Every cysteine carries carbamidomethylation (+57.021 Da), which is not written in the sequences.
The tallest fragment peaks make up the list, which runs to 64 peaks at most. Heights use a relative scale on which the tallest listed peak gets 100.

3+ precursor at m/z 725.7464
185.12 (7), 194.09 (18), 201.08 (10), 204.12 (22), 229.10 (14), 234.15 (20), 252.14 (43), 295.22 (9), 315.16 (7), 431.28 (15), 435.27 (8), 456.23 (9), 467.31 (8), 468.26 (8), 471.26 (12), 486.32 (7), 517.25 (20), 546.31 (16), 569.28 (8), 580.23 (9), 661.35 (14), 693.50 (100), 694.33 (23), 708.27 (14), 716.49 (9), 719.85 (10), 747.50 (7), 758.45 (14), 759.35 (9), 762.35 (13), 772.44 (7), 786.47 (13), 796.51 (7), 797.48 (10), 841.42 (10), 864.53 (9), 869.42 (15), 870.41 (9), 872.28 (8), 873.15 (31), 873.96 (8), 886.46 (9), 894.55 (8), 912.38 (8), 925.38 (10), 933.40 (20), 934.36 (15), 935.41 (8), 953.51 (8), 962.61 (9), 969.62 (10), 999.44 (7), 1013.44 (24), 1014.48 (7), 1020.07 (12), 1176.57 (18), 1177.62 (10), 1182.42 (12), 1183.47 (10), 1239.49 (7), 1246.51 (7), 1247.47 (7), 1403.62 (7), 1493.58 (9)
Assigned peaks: y2 +PK[Label:13C(6)15N(2)] (252.14) | y5 +TGK[Label:13C(6)15N(2)] (546.31) | y6 +D (661.35) | y7 +K[Label:13C(6)15N(2)] (797.48) | y8 +D (912.38) | y9 +T (1013.44) | y10 +Y (1176.57) | y12 +NL (1403.62) | y15^2 +PMI (873.15) | y17^2 +GK[Label:13C(6)15N(2)] (969.62) | y18^2 +T (1020.07) | b3 +K[Label:13C(6)15N(2)]TG (295.22) | b4 +K[Label:13C(6)15N(2)] (431.28) | b7 +PMI (772.44) | b8 +N (886.46) | b9 +L (999.44) | b16^2 (894.55) | b17^2 +K[Label:13C(6)15N(2)] (962.61) | y2-H2O (234.15) | y12-H2O^2 (693.50) | b8-NH3 (869.42) | b17-H2O^2 (953.51) | parent-H2O^3 (719.85) | b8-NH3 M+1 (870.41) | y9 M+1 (1014.48) | y10 M+1 (1177.62)
Likeliest peptide: K[Label:13C(6)15N(2)]TGK[Label:13C(6)15N(2)]PMINLYTDK[Label:13C(6)15N(2)]DTGK[Label:13C(6)15N(2)]PK[Label:13C(6)15N(2)]
Confidence: secure, 99%
Chemical formula: C64[13C]30H159N15[15N]10O29S
Intensity explained: 51%
Protein: TATA-binding protein-associated factor 2N (TAF15, Q92804)
Residues: 265-283
Observed mass: 2174.217 Da
Residues the ladder does not order: P5-I7, T15-G16, P18-K19

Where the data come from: The sample is from Homo sapiens. The spectra were recorded on Orbitrap Fusion. Fragment tolerance: 0.5 m/z.